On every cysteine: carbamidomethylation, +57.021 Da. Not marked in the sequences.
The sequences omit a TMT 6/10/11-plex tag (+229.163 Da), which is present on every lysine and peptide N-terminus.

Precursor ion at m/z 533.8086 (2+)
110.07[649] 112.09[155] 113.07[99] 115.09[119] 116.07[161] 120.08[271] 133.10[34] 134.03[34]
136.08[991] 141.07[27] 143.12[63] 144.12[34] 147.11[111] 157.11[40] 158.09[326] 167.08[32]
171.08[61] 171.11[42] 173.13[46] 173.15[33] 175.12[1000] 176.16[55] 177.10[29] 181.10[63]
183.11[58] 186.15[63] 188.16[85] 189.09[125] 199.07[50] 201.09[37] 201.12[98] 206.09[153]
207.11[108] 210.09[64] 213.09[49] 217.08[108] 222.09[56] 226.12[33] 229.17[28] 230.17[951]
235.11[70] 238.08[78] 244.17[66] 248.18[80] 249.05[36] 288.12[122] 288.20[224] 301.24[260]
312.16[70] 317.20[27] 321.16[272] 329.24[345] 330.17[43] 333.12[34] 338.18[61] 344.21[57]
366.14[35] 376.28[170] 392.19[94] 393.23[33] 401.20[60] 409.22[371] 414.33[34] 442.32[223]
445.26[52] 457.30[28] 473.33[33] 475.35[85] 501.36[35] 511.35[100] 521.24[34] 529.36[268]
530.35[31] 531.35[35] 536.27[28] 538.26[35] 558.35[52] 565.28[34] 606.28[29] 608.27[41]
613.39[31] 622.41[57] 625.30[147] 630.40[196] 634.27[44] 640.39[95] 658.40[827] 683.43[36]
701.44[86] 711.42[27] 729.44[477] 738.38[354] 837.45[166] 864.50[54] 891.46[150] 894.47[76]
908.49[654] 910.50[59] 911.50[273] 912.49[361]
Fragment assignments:
112.09	immonium R-NH3
136.08	immonium Y
157.11	y1-H2O+
158.09	y1-NH3+
173.13	int LS-CO
175.12	y1+
183.11	int LS-H2O
189.09	int SE-CO
199.07	int SE-H2O
201.09	int EA
201.12	int LS
207.11	int AY-CO
217.08	int SE
230.17	cleaved tag
235.11	int AY
288.12	int SEA
301.24	a1+
312.16	int LSE-H2O
321.16	y2-NH3+
329.24	b1+
330.17	int LSE
338.18	y2+
392.19	y3-NH3+
401.20	int LSEA
409.22	y3+
414.33	a2+
442.32	b2+
501.36	a3+
511.35	b3-H2O+
521.24	y4-NH3+
529.36	b3+
538.26	y4+
608.27	y5-NH3+
625.30	y5+
630.40	a4+
640.39	b4-H2O+
658.40	b4+
701.44	a5+
711.42	b5-H2O+
729.44	b5+
738.38	y6+
Suggested sequence: VLSEAYR
Confidence: very strong
Mods: only the fixed ones | Theoretical neutral mass: 1065.6021 Da | Backbone bonds with an ion: 6 of 6 | Source protein: 2-methoxy-6-polyprenyl-1,4-benzoquinol methylase, mitochondrial (Coq5, Q9VYF8) | Taxon: Drosophila melanogaster

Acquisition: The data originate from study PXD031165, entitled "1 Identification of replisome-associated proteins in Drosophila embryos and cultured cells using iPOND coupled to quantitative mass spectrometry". Sample organism: Drosophila melanogaster. iPOND (isolation of proteins on nascent DNA) coupled to TMT quantitative proteomics was used to identify replication fork-associated proteins in post-MZT Drosophila embryos and cultured S2 cells. EdU pulse-labelled samples were compared with thymidine chase controls across biological replicates multiplexed in one TMT experiment per system. Peptides were generated by digestion with trypsin. Tandem mass spectra were obtained by HCD.